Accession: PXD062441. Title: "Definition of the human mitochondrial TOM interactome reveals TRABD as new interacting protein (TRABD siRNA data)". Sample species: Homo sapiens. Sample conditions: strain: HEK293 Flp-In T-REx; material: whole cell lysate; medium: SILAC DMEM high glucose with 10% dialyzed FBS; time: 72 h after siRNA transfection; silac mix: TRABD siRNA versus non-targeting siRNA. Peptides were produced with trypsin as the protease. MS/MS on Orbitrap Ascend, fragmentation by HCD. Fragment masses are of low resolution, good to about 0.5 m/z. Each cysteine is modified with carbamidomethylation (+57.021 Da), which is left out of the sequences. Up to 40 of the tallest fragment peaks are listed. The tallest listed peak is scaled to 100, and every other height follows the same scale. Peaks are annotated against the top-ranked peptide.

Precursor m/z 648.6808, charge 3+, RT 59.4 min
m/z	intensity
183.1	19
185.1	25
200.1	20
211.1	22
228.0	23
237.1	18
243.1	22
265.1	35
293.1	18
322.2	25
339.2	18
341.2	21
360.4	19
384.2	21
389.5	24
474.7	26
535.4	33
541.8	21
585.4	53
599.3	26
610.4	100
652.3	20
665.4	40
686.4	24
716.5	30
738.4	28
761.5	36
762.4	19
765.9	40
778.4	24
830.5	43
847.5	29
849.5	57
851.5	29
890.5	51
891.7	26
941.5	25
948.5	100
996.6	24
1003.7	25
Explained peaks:
* 185.1 = y1+
* 339.2 = a3+
* 384.2 = y3+
* 474.7 = y8++
* 610.4 = y5+
* 665.4 = b6+
* 716.5 = b13++
* 738.4 = y6+
* 778.4 = b7+
* 849.5 = b8+
* 851.5 = y7+
* 948.5 = y8+
* 996.6 = b9+
ID: HQTLQGLAFPLQPEAQR(+10.01)
ID confidence: high, 99%
Formula: C80[13C]6H136N22[15N]4O25 | Matched intensity: 41% | Bonds covered: 10 of 16 | Measured neutral mass: 1943.021 Da | Order taken from the database: H1-G6, A15-Q16